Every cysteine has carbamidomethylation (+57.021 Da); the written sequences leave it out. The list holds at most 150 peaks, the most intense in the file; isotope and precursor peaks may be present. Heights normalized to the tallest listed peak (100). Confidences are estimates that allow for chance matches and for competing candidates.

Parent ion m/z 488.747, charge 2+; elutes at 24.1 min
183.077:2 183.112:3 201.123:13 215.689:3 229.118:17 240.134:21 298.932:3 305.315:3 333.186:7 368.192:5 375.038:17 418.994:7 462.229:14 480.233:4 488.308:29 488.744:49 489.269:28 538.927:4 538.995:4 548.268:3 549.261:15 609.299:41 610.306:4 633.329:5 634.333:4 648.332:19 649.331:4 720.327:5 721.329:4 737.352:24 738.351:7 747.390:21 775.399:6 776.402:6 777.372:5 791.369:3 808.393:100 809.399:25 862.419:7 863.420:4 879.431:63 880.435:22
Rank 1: PAAQFESAR [confident]
Molecular formula: C42H65N13O14
Monoisotopic mass: 975.4774 Da
Share of listed intensity explained: 63%
Bond coverage: 6 of 8
Ion assignments: b3+ 240.134, y3+ 333.186, b4+ 368.192, y4+ 462.229, precursor-NH3++ 480.233, precursor++ 488.744, y5+ 609.299, y5+ isotope 610.306, y6-NH3+ 720.327, y6-NH3+ isotope 721.329, y6+ 737.352, y6+ isotope 738.351, y7-NH3+ 791.369, y7+ 808.393, y7+ isotope 809.399, y8+ 879.431, y8+ isotope 880.435

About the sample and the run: The sample comes from Homo sapiens. Recorded for this sample: material: exosomes (extracellular vesicles) from AML blasts; clinical group: acute myeloid leukemia; method: LC-MS/MS, Q Exactive. Protein cleavage by trypsin. Ions fragmented via HCD.